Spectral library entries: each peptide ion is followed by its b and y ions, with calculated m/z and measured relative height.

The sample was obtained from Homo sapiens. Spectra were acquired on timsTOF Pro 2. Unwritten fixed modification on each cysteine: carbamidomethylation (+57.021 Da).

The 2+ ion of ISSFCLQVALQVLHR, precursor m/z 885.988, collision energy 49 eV
201.123 507 b2
312.178 470 y2
425.262 486 y3
524.330 582 y4
595.254 427 b5
652.389 417 y5
708.339 449 b6
765.473 534 y6
836.397 166 b7
836.510 930 y7
935.466 481 b8
935.578 999 y8
1006.503 246 b9
1063.637 876 y9
1119.587 166 b10
1176.721 486 y10
1336.752 299 y11
1346.714 491 b12
1570.852 406 y13

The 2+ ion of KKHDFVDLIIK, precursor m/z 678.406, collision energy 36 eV
486.365 779 y4
509.283 999 b4
601.392 120 y5
755.420 639 b6
847.529 669 y7
870.447 979 b7
962.556 679 y8
983.531 210 b8
1096.615 839 b9
1209.699 599 b10

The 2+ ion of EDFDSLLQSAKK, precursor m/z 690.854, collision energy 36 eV
346.245 381 y3
433.277 719 y4
507.172 584 b4
561.336 339 y5
594.204 474 b5
674.420 999 y6
707.288 440 b6
787.504 974 y7
820.372 356 b7
874.536 762 y8
989.563 347 y9
1136.631 500 y10

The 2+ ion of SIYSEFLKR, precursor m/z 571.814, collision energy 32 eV
416.298 474 y3
563.366 542 y4
692.409 327 y5
727.330 568 b6
779.441 999 y6
942.504 689 y7

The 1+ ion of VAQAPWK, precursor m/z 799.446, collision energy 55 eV
333.192 380 y2
370.208 572 b4
430.245 999 y3
467.261 562 b5
501.282 822 y4
629.341 109 y5
700.378 390 y6

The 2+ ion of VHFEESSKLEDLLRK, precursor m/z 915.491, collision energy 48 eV
384.203 542 b3
513.246 777 b4
642.288 999 b5
1014.631 691 y8
1101.663 542 y9
1188.695 160 y10
1446.780 284 y12
1593.848 123 y13

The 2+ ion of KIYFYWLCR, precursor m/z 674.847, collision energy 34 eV
405.250 359 b3
448.234 429 y3
634.313 866 y4
797.376 812 y5
901.461 375 b6
944.445 999 y6
1014.545 523 b7
1107.508 468 y7
1174.575 242 b8
1220.592 172 y8